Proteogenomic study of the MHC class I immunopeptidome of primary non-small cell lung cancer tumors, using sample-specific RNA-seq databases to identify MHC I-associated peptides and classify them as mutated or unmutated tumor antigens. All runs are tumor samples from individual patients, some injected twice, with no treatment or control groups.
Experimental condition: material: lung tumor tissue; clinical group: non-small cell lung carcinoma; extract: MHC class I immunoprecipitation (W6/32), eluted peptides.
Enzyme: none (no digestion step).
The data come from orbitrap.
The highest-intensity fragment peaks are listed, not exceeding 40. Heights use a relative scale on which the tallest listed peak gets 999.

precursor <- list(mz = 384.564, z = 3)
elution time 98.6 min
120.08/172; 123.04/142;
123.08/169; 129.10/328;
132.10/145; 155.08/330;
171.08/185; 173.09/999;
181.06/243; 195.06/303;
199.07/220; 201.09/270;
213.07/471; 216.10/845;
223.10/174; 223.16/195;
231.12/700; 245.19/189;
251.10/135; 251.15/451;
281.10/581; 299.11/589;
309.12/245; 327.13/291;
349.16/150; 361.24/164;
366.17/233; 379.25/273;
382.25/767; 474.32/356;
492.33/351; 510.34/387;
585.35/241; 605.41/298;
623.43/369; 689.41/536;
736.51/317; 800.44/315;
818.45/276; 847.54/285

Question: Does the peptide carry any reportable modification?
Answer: No modifications to list.

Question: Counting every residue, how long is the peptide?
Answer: 10 residues long.

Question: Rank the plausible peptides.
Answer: AESQILKHLL
Confidence: 99%
Next best: none found

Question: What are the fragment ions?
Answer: y1 at 132.10, y2 at 245.19, y3 at 382.25, y4 at 510.34, y5 at 623.43, y6 at 736.51, b2 at 201.09, y4-18 at 492.33, y7-17 at 847.54, a2 at 173.09, LKH internal at 379.25

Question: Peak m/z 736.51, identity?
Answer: m/z 736.51 represents y6, namely the last 6 residues (ILKHLL), charge 1+.

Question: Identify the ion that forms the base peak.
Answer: m/z: 173.09 | Ion: a2 | Description: the first 2 residues (AE), charge 1+, minus CO

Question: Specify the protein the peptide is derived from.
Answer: Nicotinamide N-methyltransferase (NNMT, P40261), residues 33 to 42.